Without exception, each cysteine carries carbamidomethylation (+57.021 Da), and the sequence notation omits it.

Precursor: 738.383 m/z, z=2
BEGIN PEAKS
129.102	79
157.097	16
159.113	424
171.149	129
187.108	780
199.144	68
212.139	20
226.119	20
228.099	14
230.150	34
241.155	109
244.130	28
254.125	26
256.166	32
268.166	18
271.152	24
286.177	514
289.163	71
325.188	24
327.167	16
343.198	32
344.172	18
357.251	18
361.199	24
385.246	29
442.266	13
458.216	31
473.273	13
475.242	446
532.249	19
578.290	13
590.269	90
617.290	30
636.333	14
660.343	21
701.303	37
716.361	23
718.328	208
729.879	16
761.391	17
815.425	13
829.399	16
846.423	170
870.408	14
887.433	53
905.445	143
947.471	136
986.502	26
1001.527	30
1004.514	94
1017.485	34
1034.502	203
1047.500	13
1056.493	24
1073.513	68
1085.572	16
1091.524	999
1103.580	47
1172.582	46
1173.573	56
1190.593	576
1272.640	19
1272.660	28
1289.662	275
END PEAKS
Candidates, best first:
#1 SVVVGSTKQDNRW (confidence 99%)
Elemental formula: C63H102N20O21; Cleavages seen: 10 of 12; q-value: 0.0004; Protein match: D-aspartate oxidase 2 (ddo-2, Q19564); Protein's organism: Caenorhabditis elegans; Observed mass: 1474.751 Da; Termini: one end was not made by the enzyme; Order taken from the database: S1-V2, R12-W13
Ion assignments:
mz,ion
129.10,int. VG-CO
157.10,int. VG
159.11,a2
171.15,int. VV-CO
187.11,b2
199.14,int. VV
212.14,int. TK-H2O
226.12,int. VGS-H2O
230.15,int. TK
244.13,int. VGS
256.17,int. VVG
268.17,b3-H2O
271.15,int. NR
286.18,b3
343.20,int. VVGS
344.17,y2-NH3
357.25,a4
361.20,y2
385.25,b4
442.27,b5
458.22,y3-NH3
475.24,y3
590.27,y4
701.30,y5-NH3
718.33,y5
829.40,y6-NH3
846.42,y6
947.47,y7
1001.53,b10
1017.49,y8-NH3
1034.50,y8
1073.51,y9-H2O
1091.52,y9
1172.58,y10-H2O
1173.57,y10-NH3
1190.59,y10
1272.64,y11-NH3
1289.66,y11

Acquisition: The sample was sourced from Caenorhabditis elegans. The sample: strain: syp-4::ha(ie29); gfp::cosa-1(meIs8); genotype: HA-tagged SYP-4, GFP-tagged COSA-1; material: meiotic nuclei from germline; time: young adult (48 hours after L1); medium: peptone-enriched nematode growth medium with E. coli OP50; treatment: bait: anti-HA antibody (SYP-4::HA); extract: anti-HA immunoprecipitation, in-gel digestion. The protein sample was treated with chymotrypsin for digestion.